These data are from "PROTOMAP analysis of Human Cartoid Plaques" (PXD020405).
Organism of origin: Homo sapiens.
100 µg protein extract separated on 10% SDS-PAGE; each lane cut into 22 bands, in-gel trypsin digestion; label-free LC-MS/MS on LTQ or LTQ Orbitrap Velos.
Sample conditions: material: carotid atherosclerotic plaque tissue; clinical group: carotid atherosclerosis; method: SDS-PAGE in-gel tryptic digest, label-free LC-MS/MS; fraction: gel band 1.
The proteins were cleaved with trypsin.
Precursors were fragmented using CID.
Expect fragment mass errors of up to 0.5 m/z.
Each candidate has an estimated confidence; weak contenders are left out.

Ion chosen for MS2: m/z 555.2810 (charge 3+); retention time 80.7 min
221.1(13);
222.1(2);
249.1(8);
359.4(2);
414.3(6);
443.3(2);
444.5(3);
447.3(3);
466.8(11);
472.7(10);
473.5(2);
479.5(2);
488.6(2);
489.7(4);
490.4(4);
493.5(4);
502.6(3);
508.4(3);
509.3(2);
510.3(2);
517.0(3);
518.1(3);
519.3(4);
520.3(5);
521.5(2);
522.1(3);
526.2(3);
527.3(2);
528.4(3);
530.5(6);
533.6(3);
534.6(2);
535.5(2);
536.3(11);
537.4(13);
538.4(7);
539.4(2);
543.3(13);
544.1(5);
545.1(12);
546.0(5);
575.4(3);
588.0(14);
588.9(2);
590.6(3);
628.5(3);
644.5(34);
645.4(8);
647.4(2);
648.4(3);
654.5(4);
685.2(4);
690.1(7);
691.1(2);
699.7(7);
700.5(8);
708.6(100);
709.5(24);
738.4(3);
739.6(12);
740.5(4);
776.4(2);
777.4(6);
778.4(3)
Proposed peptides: {"TFQLDTAVDRPC[+71.0371]AR": "70%", "none of these": "30%"}
Identified fragments: {"a2": 221.1, "b2": 249.1, "y12-H2O+++": 466.8, "y12+++": 472.7, "b4": 490.4, "y10++": 588.0, "y11++": 644.5, "y12++": 708.6, "b7": 777.4, "b7 iso1": 778.4}